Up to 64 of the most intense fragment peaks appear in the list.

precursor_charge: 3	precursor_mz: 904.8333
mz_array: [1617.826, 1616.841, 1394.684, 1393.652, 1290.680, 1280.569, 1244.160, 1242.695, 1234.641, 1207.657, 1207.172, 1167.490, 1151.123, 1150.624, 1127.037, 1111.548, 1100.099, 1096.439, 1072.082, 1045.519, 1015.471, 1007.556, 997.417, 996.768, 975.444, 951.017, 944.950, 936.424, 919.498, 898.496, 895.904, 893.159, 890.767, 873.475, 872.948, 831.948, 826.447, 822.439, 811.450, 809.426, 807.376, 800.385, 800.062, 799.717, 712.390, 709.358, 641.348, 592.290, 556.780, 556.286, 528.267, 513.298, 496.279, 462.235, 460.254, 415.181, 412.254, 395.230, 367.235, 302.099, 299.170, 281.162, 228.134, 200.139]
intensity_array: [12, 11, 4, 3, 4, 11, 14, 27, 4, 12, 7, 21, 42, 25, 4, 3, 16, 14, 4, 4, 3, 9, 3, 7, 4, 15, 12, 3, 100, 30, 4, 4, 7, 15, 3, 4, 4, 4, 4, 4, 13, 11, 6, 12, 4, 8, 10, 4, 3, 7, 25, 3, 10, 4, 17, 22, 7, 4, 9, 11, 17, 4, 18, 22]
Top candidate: QVAITGQLGVKPQTGNSIPLTATNFR isolated at M+1 (90%)
PTMs: none; Formula: C119H199N35O37; Matched intensity: 55%; Cleavages seen: 11 of 25; From protein: Nuclear factor related to kappa-B-binding protein (NFRKB, Q6P4R8); Stretches of unproven order: Q1-V2, G6-Q7, G9-K11, P12-T14, G15-I18, T21-R26
Matched peaks: a2 = 200.139, b2 = 228.134, b3-H2O = 281.162, b3 = 299.170, b4-NH3 = 395.230, b4 = 412.254, y8^2 = 460.254, b5-NH3 = 496.279, b5 = 513.298, y6 = 709.358, y7 = 822.439, b17-NH3^2 = 831.948, precursor-H2O^3 = 898.496, y8 = 919.498, y18^2 = 951.017, y19^2 = 1007.556, y21^2 = 1100.099, y22^2 = 1150.624, y22^2+i = 1151.123, y23^2 = 1207.172, y24^2 = 1242.695, y12 = 1290.680, y15 = 1616.841

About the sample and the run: Sample: Homo sapiens. Recorded for this sample: strain: U2OS; treatment: hydroxyurea; time: 24 h; extract: His10-SUMO-2 conjugate purification (denaturing). The proteins underwent trypsin digestion. Fragmentation: HCD.